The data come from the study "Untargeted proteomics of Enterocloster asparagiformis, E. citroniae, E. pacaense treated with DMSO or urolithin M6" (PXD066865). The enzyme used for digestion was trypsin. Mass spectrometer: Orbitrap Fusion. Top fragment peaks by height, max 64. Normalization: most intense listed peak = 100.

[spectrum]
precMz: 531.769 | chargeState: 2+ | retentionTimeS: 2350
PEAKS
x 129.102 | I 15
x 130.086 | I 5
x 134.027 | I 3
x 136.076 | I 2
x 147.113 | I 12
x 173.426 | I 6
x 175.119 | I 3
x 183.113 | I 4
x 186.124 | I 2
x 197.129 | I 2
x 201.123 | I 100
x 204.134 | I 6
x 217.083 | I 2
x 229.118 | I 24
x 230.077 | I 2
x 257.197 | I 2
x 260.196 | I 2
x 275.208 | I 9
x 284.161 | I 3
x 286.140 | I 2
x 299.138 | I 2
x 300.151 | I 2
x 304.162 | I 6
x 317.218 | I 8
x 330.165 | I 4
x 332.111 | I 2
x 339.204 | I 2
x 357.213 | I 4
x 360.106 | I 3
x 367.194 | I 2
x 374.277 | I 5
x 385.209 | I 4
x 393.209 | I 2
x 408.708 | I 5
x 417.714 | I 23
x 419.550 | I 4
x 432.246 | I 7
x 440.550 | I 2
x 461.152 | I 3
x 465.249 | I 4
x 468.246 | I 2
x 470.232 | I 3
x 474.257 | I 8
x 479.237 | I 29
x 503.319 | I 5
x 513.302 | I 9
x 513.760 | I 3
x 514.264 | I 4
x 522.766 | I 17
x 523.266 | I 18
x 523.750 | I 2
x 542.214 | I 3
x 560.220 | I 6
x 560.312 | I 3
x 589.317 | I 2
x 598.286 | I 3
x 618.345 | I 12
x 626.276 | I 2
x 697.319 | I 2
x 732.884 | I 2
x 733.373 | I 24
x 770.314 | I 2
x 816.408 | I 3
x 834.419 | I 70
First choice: DLTDDEVKK - 0.99
Theoretical neutral mass: 1061.5241 Da; Precursor neutral mass: 1061.523 Da; Stretches of unproven order: none
Peak annotations:
* 201.123 = a2
* 834.419 = y7
* 733.373 = y6
* 229.118 = b2
* 417.714 = y7++
* 523.266 = p-H2O++ 13C
* 522.766 = p-H2O++
* 129.102 = y1-H2O
* 147.113 = y1
* 618.345 = y5
* 275.208 = y2
* 474.257 = y8++
* 560.220 = b5
* 408.708 = y7-H2O++
* 130.086 = y1-NH3
* 503.319 = y4
* 374.277 = y3
* 465.249 = y8-H2O++
* 330.165 = b3
* 357.213 = EVK internal
* 360.106 = DDE internal
* 461.152 = TDDE internal
* 816.408 = y7-H2O
* 542.214 = b5-H2O
* 332.111 = TDD internal
* 367.194 = y6++
* 339.204 = EVK-H2O internal
* 257.197 = y2-H2O
* 217.083 = TD internal
* 770.314 = b7-H2O